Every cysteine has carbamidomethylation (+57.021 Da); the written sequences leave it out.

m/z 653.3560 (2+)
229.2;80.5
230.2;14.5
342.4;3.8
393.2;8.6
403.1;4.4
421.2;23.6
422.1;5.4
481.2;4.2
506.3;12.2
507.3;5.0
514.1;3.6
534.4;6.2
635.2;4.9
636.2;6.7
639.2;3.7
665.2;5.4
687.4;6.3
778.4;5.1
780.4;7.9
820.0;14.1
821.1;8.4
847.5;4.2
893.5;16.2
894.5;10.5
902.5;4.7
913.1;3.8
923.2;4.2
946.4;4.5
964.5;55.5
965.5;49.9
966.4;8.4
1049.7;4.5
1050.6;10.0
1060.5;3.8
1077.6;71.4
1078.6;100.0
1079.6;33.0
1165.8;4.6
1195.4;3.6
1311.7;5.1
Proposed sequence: DALLDHDLALPL - 0.99
Modifications: none; Elemental formula: C59H96N14O19; Mass error: -0.1 ppm; Cleavages seen: 5 of 11; Source protein: THO complex subunit 2 (THOC2, Q8NI27); Residues: 731-742; Protein's organism: Homo sapiens; Observed mass: 1304.697 Da; Specificity: one end was not made by the enzyme; Residues whose order the peaks leave open: D1-D5, L8-A9, P11-L12
Fragment ions: y2 = 229.2; y3 = 342.4; b6 = 665.2; y7 = 778.4; b7 = 780.4; y8 or b8 = 893.5; b9-H2O = 946.4; b9 = 964.5; b10 = 1077.6

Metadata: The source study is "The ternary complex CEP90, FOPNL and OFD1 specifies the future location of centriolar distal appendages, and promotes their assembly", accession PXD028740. Sample: Homo sapiens. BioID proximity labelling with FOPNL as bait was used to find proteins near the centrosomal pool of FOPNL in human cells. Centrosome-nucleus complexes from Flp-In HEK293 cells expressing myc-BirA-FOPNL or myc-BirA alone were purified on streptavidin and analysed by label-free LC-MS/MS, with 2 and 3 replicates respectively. Conditions of this sample: strain: HEK293 Flp-In T-REx; material: centrosome-nucleus complexes; extract: streptavidin pull-down (BioID). Proteolytic enzyme: trypsin. The fragmentation method was CID, and the measurements were made on Orbitrap Fusion. Fragment m/z values are accurate only to about 0.5.